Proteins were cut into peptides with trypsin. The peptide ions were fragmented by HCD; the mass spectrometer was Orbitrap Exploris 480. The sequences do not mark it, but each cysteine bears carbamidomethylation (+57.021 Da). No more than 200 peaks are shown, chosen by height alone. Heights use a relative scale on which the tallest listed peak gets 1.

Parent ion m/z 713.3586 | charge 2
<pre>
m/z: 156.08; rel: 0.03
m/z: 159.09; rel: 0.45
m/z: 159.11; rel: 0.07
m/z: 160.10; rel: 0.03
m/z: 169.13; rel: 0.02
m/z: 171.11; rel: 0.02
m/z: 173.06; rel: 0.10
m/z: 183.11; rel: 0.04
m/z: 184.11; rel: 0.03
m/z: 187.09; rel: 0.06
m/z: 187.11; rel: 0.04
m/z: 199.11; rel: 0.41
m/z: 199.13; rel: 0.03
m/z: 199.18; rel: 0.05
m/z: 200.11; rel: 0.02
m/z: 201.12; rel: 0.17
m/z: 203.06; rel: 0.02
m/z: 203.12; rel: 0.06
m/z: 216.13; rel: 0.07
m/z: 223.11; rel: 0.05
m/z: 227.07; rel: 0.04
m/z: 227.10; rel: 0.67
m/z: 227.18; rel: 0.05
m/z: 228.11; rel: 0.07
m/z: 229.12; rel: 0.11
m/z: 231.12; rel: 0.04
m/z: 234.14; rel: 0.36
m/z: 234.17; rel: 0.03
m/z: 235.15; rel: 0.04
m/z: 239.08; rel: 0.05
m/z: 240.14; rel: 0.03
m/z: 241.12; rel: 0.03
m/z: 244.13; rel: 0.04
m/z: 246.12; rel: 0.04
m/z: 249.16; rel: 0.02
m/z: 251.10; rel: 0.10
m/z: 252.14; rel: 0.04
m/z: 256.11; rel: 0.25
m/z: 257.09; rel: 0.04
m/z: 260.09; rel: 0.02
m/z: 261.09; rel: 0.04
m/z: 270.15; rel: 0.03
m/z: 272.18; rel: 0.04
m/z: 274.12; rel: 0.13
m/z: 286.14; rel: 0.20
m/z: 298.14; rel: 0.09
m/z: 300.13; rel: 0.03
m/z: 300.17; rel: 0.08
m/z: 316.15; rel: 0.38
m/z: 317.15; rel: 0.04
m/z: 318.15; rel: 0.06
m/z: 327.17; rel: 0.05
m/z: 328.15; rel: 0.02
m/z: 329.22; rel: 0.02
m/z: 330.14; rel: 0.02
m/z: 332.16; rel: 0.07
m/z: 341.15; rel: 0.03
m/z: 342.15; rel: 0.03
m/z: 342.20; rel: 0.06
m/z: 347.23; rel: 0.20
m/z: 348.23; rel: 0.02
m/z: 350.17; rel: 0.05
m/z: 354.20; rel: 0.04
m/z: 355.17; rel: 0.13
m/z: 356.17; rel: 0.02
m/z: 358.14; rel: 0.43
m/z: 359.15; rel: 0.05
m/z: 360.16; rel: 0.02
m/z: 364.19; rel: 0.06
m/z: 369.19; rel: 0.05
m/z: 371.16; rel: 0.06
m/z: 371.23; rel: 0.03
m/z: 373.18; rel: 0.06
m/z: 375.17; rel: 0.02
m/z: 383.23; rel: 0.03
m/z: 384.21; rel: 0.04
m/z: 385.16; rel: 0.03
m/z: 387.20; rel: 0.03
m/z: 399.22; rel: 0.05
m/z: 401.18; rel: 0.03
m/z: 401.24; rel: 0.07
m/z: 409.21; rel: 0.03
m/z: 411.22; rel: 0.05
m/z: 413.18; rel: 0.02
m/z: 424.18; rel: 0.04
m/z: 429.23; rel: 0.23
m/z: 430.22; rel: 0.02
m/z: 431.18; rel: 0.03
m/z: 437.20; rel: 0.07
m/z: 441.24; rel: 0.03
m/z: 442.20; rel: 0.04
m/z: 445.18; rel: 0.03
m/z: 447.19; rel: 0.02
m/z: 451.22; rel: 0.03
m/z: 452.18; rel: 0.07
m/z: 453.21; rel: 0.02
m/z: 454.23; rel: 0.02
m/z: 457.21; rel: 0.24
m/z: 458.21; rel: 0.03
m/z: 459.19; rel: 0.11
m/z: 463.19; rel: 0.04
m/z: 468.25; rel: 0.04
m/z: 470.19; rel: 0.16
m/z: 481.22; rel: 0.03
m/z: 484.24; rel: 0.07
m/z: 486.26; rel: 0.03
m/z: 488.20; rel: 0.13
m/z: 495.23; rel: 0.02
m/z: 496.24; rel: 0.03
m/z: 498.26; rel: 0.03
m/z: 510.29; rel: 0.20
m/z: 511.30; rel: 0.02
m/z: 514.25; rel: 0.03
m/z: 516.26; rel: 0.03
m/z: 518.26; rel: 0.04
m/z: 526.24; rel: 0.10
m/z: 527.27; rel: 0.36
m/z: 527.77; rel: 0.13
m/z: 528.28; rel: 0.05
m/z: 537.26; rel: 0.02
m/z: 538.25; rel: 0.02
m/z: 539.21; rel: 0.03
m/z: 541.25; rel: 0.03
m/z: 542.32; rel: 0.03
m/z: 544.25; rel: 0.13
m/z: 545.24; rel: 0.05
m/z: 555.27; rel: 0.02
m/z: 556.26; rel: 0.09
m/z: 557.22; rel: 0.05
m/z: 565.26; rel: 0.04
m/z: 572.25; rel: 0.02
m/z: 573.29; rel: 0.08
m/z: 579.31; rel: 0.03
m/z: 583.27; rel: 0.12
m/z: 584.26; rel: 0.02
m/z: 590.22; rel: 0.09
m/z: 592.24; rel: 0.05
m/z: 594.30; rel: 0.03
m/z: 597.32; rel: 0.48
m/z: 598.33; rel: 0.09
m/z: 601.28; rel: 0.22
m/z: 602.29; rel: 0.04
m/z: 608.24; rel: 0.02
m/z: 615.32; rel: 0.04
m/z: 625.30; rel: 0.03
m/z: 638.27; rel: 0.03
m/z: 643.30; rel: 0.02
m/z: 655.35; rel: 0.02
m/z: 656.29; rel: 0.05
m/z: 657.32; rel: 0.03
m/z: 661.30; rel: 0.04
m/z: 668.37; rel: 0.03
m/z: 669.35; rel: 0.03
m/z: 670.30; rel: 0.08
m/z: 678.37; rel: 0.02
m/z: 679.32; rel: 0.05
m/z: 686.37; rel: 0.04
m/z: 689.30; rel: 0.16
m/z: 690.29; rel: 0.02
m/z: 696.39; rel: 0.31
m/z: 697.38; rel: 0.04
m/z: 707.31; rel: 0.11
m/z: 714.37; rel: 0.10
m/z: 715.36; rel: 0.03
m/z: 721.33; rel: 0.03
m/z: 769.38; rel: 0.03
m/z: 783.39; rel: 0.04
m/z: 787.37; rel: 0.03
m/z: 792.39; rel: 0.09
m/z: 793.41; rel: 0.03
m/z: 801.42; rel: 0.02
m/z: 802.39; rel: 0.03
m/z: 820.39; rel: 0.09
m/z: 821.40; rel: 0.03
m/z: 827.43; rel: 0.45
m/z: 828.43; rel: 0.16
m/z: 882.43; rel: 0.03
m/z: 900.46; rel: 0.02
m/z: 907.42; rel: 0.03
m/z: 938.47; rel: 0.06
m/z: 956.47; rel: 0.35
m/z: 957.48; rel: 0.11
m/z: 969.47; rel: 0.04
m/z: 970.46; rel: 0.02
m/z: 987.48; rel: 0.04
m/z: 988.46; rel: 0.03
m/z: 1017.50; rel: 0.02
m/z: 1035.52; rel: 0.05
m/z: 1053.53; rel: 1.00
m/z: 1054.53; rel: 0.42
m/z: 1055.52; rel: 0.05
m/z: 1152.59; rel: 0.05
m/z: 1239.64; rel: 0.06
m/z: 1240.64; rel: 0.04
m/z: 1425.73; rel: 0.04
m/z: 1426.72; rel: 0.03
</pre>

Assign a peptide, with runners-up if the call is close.
WSVPEMVSYLSK (confidence 99%)

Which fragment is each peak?
159.09	imm(W)
160.10	imm(W) iso1
216.13	y2-18
234.14	y2
235.15	y2 iso1
246.12	a2
256.11	b2-18
274.12	b2
318.15	internal MVS
329.22	y3-18
332.16	internal VSY-18
347.23	y3
348.23	y3 iso1
350.17	internal VSY
358.14	internal PEM
359.15	internal PEM iso1
360.16	internal EMV
364.19	internal SYL
447.19	internal EMVS
451.22	internal SYLS
457.21	internal VPEM
458.21	internal VPEM iso1
510.29	y4
511.30	y4 iso1
518.26	y9-18^2+
527.27	y9^2+
527.77	y9^2+ iso1
579.31	y5-18
597.32	y5
598.33	y5 iso1
696.39	y6
707.31	internal PEMVSY
827.43	y7
828.43	y7 iso1
938.47	y8-18
956.47	y8
1035.52	y9-18
1053.53	y9
1054.53	y9 iso1
1152.59	y10
1239.64	y11
1240.64	y11 iso1

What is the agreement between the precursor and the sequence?
Calculated m/z 713.3578 implies an error of +1.2 ppm.

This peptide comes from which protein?
Probable 2-keto-4-pentenoate hydratase / 2-oxohepta-3-ene-1,7-dioic acid hydratase (Catechol pathway) oxidoreductase protein (Rmet_0279, Q1LRR1), residues 213 to 224.